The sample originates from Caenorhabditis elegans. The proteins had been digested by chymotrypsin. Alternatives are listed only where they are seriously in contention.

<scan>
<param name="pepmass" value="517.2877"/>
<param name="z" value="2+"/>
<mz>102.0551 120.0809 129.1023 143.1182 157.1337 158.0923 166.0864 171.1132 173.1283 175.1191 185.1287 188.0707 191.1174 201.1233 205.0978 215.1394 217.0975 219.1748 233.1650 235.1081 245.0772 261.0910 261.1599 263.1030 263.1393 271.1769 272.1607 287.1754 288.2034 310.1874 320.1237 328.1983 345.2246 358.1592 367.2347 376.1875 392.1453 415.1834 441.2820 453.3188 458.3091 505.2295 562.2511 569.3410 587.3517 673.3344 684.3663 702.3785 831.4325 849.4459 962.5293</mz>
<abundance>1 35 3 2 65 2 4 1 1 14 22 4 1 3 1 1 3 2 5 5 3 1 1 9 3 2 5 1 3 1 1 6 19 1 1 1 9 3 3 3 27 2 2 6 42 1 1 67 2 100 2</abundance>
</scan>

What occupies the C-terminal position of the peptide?
R, that is, arginine.

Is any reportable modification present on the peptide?
No, nothing to report.

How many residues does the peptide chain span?
Peptide length = 9 residues.

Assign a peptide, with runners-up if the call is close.
ALFDEIGIR (0.99)

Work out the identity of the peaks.
102.0551: imm E, 120.0809: imm F, 143.1182: internal IG-CO, 157.1337: a2, 158.0923: y1-NH3, 171.1132: internal IG, 175.1191: y1, 185.1287: b2, 233.1650: internal LF-CO, 235.1081: internal FD-CO, 245.0772: internal DE, 261.1599: internal LF, 263.1030: internal FD, 271.1769: y2-NH3, 288.2034: y2, 328.1983: y3-NH3, 345.2246: y3, 358.1592: internal DEI, 376.1875: internal LFD, 392.1453: internal FDE, 415.1834: internal DEIG, 441.2820: y4-NH3, 458.3091: y4, 505.2295: internal LFDE, 569.3410: y5-H2O, 587.3517: y5, 684.3663: y6-H2O, 702.3785: y6, 831.4325: y7-H2O, 849.4459: y7, 962.5293: y8